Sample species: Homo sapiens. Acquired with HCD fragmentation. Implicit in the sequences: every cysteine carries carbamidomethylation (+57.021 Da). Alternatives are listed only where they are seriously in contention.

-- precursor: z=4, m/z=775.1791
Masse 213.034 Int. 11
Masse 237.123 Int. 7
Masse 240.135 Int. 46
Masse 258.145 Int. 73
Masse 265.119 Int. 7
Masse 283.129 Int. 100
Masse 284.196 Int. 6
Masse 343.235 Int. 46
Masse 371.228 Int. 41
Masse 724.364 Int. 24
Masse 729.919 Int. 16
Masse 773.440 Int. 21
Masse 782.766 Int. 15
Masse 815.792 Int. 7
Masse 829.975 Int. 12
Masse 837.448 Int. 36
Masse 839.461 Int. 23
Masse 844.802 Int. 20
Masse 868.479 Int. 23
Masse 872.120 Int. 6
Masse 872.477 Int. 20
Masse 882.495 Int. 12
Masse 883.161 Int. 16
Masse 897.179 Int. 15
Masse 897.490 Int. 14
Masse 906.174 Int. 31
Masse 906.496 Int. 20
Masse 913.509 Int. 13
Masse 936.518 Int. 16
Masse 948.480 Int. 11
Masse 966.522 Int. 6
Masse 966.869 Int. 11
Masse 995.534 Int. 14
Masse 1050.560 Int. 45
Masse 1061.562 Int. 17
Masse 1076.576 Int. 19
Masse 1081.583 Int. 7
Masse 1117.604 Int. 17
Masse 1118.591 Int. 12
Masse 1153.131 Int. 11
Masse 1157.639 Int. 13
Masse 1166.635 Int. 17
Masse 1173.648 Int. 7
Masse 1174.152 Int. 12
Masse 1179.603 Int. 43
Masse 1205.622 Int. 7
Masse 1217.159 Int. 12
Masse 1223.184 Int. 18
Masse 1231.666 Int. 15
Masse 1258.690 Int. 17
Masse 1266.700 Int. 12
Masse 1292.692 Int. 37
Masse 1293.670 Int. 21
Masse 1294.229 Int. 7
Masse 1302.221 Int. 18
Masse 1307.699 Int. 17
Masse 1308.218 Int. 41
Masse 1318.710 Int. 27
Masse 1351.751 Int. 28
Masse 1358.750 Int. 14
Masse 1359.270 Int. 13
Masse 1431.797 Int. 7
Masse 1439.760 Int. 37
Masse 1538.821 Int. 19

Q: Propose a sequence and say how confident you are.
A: ISGLIYEETRGVLKVFLENVIRDAVTY
Match confidence: 99%

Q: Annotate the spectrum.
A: b3-H2O (240.14), b3 (258.15), y2-H2O (265.12), y2 (283.13), int. GLI (284.20), a4 (343.24), b4 (371.23), y6 (724.36), b15^2 (829.98), y7 (837.45), y22^3 (872.12), b23^3 (882.50), b24^3 (906.17), y8 (936.52), y25^3 (966.52), y26^3 (995.53), y9 (1050.56), b19^2 (1081.58), y20-NH3^2 (1153.13), y10 (1179.60), y21-H2O^2 (1217.16), y11 (1292.69), y22^2 (1307.70), b12 (1318.71), b24^2 (1358.75), b13 (1431.80), y12 (1439.76), y13 (1538.82)

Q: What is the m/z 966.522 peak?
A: The annotation at m/z 966.522 is y25^3, which stands for the last 25 residues (GLIYEETRGVLKVFLENVIRDAVTY), charge 3+.